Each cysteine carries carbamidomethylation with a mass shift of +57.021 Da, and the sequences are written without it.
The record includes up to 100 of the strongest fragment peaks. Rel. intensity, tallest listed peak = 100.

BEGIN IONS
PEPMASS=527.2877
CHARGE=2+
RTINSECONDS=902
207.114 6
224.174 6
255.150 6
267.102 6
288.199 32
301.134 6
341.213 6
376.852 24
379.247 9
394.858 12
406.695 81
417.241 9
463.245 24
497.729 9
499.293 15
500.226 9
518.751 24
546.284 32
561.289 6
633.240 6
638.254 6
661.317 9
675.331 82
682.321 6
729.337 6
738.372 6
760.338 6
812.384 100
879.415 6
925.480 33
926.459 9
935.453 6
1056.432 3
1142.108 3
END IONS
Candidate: KIHEEEIR, 80%; KIHEEELR, 20%
Neutral mass: 1052.561 Da
Assigned peaks, assuming the first: 288.20 y2 | 417.24 y3 | 546.28 y4 | 675.33 y5 | 812.38 y6 | 406.70 y6^2+ | 925.48 y7 | 463.25 y7^2+ | 379.25 b3 | 224.17 b2-18

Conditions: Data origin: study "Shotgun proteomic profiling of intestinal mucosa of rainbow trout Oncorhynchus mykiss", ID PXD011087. The sample was sourced from Oncorhynchus mykiss. Conditions of this sample: material: posterior intestinal mucosa; treatment: mock exposure (sterile tryptic soya broth); time: 3 days post exposure; extract: FASP tryptic digest. The peptides result from digestion with trypsin. Instrument for these spectra: TripleTOF 5600.